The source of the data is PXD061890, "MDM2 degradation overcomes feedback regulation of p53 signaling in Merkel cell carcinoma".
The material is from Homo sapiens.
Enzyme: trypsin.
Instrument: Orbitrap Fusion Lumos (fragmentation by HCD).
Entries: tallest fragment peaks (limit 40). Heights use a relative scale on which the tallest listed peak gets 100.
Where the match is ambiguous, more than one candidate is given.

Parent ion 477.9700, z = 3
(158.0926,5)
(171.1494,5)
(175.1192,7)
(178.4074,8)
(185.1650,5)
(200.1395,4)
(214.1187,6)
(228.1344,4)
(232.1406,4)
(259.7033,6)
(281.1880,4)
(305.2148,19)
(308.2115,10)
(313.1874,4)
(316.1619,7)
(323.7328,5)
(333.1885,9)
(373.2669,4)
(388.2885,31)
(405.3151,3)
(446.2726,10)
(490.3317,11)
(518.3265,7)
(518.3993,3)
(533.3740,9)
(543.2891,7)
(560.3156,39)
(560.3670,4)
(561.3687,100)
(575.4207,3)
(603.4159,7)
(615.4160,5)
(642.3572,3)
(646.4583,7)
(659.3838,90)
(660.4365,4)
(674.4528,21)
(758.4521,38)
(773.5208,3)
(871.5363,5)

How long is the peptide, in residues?
It has 11 residues.

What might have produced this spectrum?
- AGK[TMTpro]IVVNLTGR, probability 0.99

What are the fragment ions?
158.09 = y1-NH3, 175.12 = y1, 200.14 = internal NL-CO, 214.12 = internal VN, 228.13 = internal NL, 232.14 = y2, 281.19 = b3^2+, 305.21 = intact tag, 313.19 = internal VVN, 316.16 = y3-NH3, 333.19 = y3, 446.27 = y4, 490.33 = internal GK[TMTpro], 533.37 = a3, 543.29 = y5-NH3, 560.32 = y5, 561.37 = b3, 603.42 = internal GK[TMTpro]I, 642.36 = y6-NH3, 646.46 = a4, 659.38 = y6, 674.45 = b4, 758.45 = y7, 773.52 = b5, 871.54 = y8